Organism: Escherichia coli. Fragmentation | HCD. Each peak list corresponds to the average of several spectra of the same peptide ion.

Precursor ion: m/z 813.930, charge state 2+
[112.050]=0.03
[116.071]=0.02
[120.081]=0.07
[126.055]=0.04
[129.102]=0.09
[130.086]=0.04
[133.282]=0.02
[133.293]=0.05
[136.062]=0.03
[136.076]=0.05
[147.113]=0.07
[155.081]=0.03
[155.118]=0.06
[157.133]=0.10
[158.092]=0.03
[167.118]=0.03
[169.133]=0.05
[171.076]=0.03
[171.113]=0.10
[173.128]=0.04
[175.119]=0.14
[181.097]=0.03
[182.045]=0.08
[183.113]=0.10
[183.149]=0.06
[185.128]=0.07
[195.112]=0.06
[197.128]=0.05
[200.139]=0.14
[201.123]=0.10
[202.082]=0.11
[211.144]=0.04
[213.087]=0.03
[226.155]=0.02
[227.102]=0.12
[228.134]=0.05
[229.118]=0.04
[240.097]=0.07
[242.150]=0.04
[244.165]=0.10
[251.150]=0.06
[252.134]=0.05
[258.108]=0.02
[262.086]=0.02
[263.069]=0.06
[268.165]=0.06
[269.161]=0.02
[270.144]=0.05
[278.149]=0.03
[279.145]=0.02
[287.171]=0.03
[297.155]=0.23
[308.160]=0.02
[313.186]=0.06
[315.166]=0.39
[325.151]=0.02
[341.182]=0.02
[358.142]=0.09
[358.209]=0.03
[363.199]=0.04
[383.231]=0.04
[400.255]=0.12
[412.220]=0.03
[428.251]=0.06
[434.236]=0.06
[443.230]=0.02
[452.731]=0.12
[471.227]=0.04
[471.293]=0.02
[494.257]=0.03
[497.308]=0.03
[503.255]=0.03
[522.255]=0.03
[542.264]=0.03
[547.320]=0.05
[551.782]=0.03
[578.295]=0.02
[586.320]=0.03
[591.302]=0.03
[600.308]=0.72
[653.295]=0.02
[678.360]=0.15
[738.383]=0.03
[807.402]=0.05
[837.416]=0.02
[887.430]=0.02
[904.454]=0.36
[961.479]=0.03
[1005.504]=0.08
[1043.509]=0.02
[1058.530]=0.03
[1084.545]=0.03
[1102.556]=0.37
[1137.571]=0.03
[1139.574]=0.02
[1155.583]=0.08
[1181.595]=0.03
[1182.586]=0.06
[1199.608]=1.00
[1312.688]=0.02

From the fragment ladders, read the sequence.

In neutral form, the 2+ precursor at m/z 813.930 has a mass of 1625.845 Da.

Starting from water plus a proton (19.018), the y series reads from the C-terminus:
y1 175.119: +156.101 = R
y3 363.199: +188.080 = maybe G + M, or S + T; order not shown
y4 434.236: +71.037 = A
y5 547.320: +113.084 = L/I
y6 678.360: +131.040 = M
y7 807.402: +129.042 = E
y8 904.454: +97.052 = P
y9 1005.504: +101.050 = T
y10 1102.556: +97.052 = P
y11 1199.608: +97.052 = P
y12 1312.688: +113.080 = L/I
From the final y ion to the full peptide (MH+): 314.16 = maybe K + W; order not shown

Reading from the N-terminal end, the b series starts at a proton (1.007):
b2 201.123: +200.116 = maybe L/I + S, or T + V; order not shown
b3 315.166: +114.043 = N
b4 428.251: +113.085 = L/I

The steps fix (200.116 Da)NLPPTPEMLA(188.080 Da)R, where a mass stands for residues that they leave open. Each L may be isoleucine.

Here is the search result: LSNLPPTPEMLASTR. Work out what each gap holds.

Gap 200.116 -> LS (200.116)
Gap 188.080 -> ST (188.080)
Total: 1625.845 Da calculated, 1625.845 Da from the precursor.

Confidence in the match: 99%
Annotation: 1199.608 y11; 600.308 y11 2+; 315.166 b3; 1102.556 y10; 904.454 y8; 297.155 b3-H2O; 678.360 y6; 200.139 NL-CO internal; 175.119 y1; 227.102 PE internal; 452.731 y8 2+; 400.255 a4; 202.082 SN internal; 201.123 b2; 157.133 LA-CO internal; 183.113 b2-H2O; 358.142 PEM internal; 1005.504 y9; 185.128 LA internal; 434.236 y4; 1182.586 y11-NH3; 195.112 PP internal; 183.149 LP-CO internal; 428.251 b4; 547.320 y5; 807.402 y7; 228.134 NL internal; 173.128 a2; 363.199 y3; 211.144 LP internal; 471.227 PEML internal; 158.092 y1-NH3; 551.782 y10 2+; 591.302 y11-H2O 2+; 412.220 SNLP internal; 287.171 a3; 1181.595 y11-H2O; 522.255 PPTPE internal; 167.118 PP-CO internal; 542.264 PEMLA internal; 503.255 y9 2+; 1084.545 y10-H2O; 887.430 y8-NH3; 1312.688 y12; 653.295 PPTPEM internal